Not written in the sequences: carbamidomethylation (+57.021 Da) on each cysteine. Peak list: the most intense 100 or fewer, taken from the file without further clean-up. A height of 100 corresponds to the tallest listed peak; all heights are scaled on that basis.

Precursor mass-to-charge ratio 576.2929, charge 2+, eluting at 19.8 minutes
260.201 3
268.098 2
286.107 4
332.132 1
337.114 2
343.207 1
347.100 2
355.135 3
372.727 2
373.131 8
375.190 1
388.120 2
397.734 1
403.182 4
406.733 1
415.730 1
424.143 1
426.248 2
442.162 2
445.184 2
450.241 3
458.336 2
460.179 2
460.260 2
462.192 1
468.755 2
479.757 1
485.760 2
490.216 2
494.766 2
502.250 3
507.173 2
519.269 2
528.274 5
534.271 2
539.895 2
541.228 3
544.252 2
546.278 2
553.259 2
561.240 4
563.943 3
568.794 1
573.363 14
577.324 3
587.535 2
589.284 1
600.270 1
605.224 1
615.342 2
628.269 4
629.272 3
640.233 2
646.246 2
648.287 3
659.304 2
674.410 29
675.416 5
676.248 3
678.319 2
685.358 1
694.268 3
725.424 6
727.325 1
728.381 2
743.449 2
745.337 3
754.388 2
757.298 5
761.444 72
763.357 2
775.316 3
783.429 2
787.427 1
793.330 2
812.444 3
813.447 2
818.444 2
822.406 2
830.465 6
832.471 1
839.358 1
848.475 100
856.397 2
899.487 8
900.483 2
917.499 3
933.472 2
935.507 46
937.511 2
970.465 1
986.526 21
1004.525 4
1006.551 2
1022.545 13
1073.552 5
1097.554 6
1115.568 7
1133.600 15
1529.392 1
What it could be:
1) (ac)-SSSSSTDVVLK: 99%
Error: -0.4 ppm; Matched intensity: 58%; Cleavages seen: 9 of 10; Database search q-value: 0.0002; Order not shown by the fragments: L10-K11
Fragment ions: 848.475 y8, 761.444 y7, 935.507 y9, 674.410 y6, 573.363 y5, 1022.545 y10, 830.465 y8-H2O, 675.416 y6 M+1, 286.107 b3-H2O, 403.182 int. STDV, 1004.525 y10-H2O, 775.316 b8-H2O, 260.201 y2, 676.248 b7-H2O, 917.499 y9-H2O, 458.336 y4, 793.330 b8

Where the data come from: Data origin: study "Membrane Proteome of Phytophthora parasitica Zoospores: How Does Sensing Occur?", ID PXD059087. Material from Phytophthora nicotianae was analysed. Proteolysis: trypsin. The instrument used was timsTOF Pro.